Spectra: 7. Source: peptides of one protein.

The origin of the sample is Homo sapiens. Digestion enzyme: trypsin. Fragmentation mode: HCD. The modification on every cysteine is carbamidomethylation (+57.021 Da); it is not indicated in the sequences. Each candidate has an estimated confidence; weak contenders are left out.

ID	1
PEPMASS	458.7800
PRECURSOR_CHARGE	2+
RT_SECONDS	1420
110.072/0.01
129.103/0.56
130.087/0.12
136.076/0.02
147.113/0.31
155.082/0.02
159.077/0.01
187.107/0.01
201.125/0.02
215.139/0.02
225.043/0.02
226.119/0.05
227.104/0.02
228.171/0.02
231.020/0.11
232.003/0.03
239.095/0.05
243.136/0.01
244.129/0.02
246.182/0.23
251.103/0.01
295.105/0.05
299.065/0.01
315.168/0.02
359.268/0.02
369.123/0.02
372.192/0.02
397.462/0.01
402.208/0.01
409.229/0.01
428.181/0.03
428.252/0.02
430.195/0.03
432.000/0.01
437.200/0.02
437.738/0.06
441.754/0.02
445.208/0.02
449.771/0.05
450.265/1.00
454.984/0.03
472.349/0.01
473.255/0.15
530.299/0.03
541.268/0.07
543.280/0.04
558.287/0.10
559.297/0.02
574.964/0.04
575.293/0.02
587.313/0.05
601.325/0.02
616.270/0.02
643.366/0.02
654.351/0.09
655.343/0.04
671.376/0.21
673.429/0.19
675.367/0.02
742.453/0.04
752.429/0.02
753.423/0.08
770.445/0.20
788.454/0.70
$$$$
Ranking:
  KDSNLIVK (confidence 99%)
Assigned peaks: 129.103 -> y1-H2O; 130.087 -> y1-NH3; 147.113 -> y1; 226.119 -> b2-H2O; 227.104 -> b2-NH3; 228.171 -> y2-H2O; 244.129 -> b2; 246.182 -> y2; 315.168 -> internal SNL; 359.268 -> y3; 428.181 -> b4-NH3; 428.252 -> internal SNLI; 430.195 -> internal DSNL; 445.208 -> b4; 449.771 -> p-H2O++; 450.265 -> p-NH3++; 472.349 -> y4; 530.299 -> a5; 541.268 -> b5-NH3; 558.287 -> b5; 654.351 -> b6-NH3; 671.376 -> b6; 673.429 -> y6; 742.453 -> a7; 752.429 -> b7-H2O; 753.423 -> b7-NH3; 770.445 -> b7; 788.454 -> y7

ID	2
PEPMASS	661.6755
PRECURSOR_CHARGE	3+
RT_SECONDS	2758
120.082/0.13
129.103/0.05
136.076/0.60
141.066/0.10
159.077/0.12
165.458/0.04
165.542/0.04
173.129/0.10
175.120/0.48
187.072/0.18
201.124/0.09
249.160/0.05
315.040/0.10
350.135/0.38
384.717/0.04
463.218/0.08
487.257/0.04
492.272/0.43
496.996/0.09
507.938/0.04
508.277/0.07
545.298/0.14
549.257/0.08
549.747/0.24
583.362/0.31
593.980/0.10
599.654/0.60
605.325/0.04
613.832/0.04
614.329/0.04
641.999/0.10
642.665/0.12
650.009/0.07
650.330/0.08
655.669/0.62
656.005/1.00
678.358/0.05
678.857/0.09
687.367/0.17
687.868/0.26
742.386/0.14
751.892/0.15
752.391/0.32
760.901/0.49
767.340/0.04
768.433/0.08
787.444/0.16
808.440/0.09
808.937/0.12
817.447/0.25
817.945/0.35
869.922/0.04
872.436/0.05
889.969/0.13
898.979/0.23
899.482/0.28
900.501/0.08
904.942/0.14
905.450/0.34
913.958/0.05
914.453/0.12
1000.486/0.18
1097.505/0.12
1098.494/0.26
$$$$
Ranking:
  GEYLFFKDRYFWRR (confidence 99%)
Assigned peaks: 120.082 -> F immonium; 136.076 -> Y immonium; 159.077 -> a2; 175.120 -> y1; 187.072 -> b2; 350.135 -> b3; 463.218 -> b4; 492.272 -> y6++; 545.298 -> y11+++; 599.654 -> y12+++; 605.325 -> y8-NH3++; 613.832 -> y8++; 614.329 -> y8++ M+1; 642.665 -> y13+++; 655.669 -> p-H2O+++; 656.005 -> p-NH3+++; 678.358 -> y9-H2O++; 678.857 -> y9-NH3++; 687.367 -> y9++; 687.868 -> y9++ M+1; 751.892 -> y10-H2O++; 752.391 -> y10-NH3++; 760.901 -> y10++; 808.440 -> y11-H2O++; 808.937 -> y11-NH3++; 817.447 -> y11++; 817.945 -> y11++ M+1; 889.969 -> y12-H2O++; 898.979 -> y12++; 899.482 -> y12++ M+1; 1000.486 -> b8

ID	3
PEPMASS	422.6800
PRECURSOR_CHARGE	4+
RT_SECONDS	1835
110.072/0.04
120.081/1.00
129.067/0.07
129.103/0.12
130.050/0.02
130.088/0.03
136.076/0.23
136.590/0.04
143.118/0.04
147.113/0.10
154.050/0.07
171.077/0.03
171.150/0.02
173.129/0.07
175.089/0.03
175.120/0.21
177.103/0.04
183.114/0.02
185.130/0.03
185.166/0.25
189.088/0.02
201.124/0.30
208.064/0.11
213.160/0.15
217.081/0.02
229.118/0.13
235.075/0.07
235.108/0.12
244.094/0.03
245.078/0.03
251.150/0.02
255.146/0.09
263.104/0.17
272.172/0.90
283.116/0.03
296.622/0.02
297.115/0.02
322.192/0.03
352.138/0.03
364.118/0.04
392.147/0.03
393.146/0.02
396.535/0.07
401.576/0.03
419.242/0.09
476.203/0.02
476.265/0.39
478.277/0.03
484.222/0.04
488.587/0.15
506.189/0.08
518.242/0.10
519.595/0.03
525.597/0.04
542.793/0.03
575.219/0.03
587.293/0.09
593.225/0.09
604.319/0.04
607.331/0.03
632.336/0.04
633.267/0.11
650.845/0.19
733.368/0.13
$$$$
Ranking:
  FDENSQSM(ox)EQGFPR (confidence 90%)
Assigned peaks: 120.081 -> F immonium; 136.590 -> y2++; 175.120 -> y1; 217.081 -> internal DE-CO; 235.075 -> internal SM(ox); 235.108 -> a2; 244.094 -> internal EN; 245.078 -> internal DE; 255.146 -> y2-NH3; 263.104 -> b2; 272.172 -> y2; 364.118 -> internal SM(ox)E; 392.147 -> b3; 419.242 -> y3; 476.265 -> y4; 484.222 -> y8++; 506.189 -> b4; 587.293 -> y5-NH3; 593.225 -> b5; 604.319 -> y5; 733.368 -> y6

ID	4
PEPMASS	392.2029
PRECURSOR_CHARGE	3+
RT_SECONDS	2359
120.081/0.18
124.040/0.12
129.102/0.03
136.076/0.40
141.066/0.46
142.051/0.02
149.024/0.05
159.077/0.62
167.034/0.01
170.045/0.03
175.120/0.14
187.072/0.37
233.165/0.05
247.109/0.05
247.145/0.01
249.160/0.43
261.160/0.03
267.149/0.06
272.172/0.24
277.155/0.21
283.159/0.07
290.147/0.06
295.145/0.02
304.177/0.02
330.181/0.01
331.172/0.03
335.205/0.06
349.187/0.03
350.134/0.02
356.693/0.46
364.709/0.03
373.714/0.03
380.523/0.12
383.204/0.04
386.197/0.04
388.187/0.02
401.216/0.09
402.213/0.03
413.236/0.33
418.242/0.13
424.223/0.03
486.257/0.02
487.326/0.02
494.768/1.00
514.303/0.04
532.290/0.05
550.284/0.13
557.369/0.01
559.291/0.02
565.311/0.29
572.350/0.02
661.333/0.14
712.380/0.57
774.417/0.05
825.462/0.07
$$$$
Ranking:
  GEYLFFKDR (confidence 99%)
Assigned peaks: 120.081 -> F immonium; 136.076 -> Y immonium; 159.077 -> a2; 175.120 -> y1; 187.072 -> b2; 233.165 -> internal LF-CO; 249.160 -> internal YL-CO; 261.160 -> internal LF; 267.149 -> internal FF-CO; 277.155 -> internal YL; 283.159 -> y4++; 290.147 -> y2; 295.145 -> internal FF; 330.181 -> y7+++; 350.134 -> b3; 356.693 -> y5++; 386.197 -> p-H2O+++; 401.216 -> y3-NH3; 413.236 -> y6++; 418.242 -> y3; 424.223 -> internal YLF; 486.257 -> y7-NH3++; 494.768 -> y7++; 550.284 -> y8-H2O++; 559.291 -> y8++; 565.311 -> y4; 712.380 -> y5; 825.462 -> y6

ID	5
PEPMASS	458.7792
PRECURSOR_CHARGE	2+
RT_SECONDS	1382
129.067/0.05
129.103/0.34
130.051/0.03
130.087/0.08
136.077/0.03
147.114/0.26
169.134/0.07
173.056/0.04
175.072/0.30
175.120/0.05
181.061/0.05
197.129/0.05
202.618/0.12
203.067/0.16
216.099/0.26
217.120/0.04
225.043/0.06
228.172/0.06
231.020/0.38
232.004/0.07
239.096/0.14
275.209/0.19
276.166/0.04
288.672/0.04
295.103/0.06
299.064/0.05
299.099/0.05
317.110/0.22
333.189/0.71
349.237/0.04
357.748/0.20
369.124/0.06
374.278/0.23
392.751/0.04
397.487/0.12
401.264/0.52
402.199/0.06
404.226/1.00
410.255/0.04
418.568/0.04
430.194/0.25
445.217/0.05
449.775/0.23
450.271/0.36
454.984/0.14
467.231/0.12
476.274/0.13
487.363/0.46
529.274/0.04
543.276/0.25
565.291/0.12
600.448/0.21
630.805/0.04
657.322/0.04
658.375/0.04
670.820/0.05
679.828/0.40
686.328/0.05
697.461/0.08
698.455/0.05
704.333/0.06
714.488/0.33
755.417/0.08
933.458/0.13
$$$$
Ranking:
  DSNLIVKK (confidence 99%)
Assigned peaks: 129.103 -> y1-H2O; 130.087 -> y1-NH3; 147.114 -> y1; 175.072 -> a2; 203.067 -> b2; 228.172 -> internal VK; 275.209 -> y2; 299.099 -> b3-H2O; 317.110 -> b3; 349.237 -> y6-NH3++; 357.748 -> y6++; 374.278 -> y3; 392.751 -> y7-NH3++; 401.264 -> y7++; 402.199 -> a4; 430.194 -> b4; 449.775 -> p-H2O++; 450.271 -> p-NH3++; 487.363 -> y4; 543.276 -> b5; 600.448 -> y5; 697.461 -> y6-NH3; 714.488 -> y6

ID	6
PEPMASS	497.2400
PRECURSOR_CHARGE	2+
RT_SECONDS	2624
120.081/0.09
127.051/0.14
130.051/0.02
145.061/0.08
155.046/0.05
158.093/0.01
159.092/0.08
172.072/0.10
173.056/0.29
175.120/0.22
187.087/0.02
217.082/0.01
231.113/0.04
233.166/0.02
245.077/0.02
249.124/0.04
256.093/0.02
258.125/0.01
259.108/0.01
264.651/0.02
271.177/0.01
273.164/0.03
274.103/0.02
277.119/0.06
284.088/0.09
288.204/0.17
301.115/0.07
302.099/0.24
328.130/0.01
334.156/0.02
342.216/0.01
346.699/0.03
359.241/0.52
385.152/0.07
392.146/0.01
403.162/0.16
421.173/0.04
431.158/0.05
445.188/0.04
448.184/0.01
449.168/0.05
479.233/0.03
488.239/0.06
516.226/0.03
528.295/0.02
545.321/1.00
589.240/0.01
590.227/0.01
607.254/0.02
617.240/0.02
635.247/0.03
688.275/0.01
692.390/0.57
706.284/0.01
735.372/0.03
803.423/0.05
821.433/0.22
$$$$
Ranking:
  GN(deam)EFWAIR (confidence 90%)
Assigned peaks: 120.081 -> F immonium; 145.061 -> a2; 155.046 -> b2-H2O; 158.093 -> y1-NH3; 159.092 -> W immonium; 173.056 -> b2; 175.120 -> y1; 217.082 -> internal N(deam)E-CO; 245.077 -> internal N(deam)E; 249.124 -> internal EF-CO; 258.125 -> internal WA; 259.108 -> internal EF-H2O; 264.651 -> y4-NH3++; 271.177 -> y2-NH3; 273.164 -> y4++; 274.103 -> a3; 277.119 -> internal EF; 284.088 -> b3-H2O; 288.204 -> y2; 302.099 -> b3; 334.156 -> internal FW; 342.216 -> y3-NH3; 346.699 -> y5++; 359.241 -> y3; 392.146 -> internal N(deam)EF; 421.173 -> a4; 431.158 -> b4-H2O; 449.168 -> b4; 488.239 -> p-H2O++; 528.295 -> y4-NH3; 545.321 -> y4; 607.254 -> a5; 617.240 -> b5-H2O; 635.247 -> b5; 688.275 -> b6-H2O; 692.390 -> y5; 706.284 -> b6; 803.423 -> y6-H2O; 821.433 -> y6

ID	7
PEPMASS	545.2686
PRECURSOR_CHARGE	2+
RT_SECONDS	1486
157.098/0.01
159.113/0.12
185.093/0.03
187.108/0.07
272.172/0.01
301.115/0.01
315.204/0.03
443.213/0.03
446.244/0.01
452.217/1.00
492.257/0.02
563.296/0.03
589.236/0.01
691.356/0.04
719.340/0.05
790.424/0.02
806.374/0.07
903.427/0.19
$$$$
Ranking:
  SVPSGSEMPAK (confidence 99%)
Assigned peaks: 157.098 -> internal PS-CO; 159.113 -> a2; 185.093 -> internal PS; 187.108 -> b2; 315.204 -> y3; 443.213 -> y9-H2O++; 446.244 -> y4; 452.217 -> y9++; 719.340 -> y7; 806.374 -> y8; 903.427 -> y9

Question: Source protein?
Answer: Stromelysin-2 (MMP10, P09238).

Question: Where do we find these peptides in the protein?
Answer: KDSNLIVK (54-61), DSNLIVKK (55-62), SVPSGSEMPAK (278-288), GEYLFFKDR (303-311), GEYLFFKDRYFWRR (303-316), GNEFWAIR (356-363), FDENSQSMEQGFPR (410-423).

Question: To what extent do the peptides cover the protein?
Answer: In residues: 56 of 476, or 12%.